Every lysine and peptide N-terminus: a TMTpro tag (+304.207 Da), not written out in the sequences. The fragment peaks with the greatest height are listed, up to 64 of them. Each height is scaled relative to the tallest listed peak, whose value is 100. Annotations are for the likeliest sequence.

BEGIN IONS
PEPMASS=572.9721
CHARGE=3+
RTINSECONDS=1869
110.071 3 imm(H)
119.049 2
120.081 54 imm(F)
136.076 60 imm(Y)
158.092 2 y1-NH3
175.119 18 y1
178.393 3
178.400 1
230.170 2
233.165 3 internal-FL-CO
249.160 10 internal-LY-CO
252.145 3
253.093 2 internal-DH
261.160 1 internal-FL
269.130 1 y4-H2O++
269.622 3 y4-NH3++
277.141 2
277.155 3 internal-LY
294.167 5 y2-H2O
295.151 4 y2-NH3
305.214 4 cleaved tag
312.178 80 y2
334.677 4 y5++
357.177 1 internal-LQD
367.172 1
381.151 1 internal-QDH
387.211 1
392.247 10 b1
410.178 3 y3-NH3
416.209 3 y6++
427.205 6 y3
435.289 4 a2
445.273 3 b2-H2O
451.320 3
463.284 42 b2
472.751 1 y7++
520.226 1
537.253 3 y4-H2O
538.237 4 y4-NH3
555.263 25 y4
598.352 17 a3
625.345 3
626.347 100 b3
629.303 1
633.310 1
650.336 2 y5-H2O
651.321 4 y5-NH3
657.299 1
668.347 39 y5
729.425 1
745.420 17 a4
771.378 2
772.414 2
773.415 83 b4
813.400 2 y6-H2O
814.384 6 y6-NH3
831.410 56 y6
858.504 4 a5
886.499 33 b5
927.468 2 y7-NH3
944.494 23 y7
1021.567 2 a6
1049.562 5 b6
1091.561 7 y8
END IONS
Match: SAYFLYLQDHR, 0.99
Calculated monoisotopic mass: 1715.8956 Da
Precursor error: -0.7 ppm
Explained intensity: 96%
Bonds covered: 10 of 10
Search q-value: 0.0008
From protein: ARS-binding factor 2, mitochondrial (ABF2, Q02486)
Protein's organism: Saccharomyces cerevisiae
Measured neutral mass: 1715.894 Da
Peptide ends: one end was not made by the enzyme
Residues the ladder does not order: none

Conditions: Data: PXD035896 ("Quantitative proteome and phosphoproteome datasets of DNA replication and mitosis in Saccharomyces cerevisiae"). The sample was taken from Saccharomyces cerevisiae. The digesting enzyme was trypsin. Ions fragmented via HCD.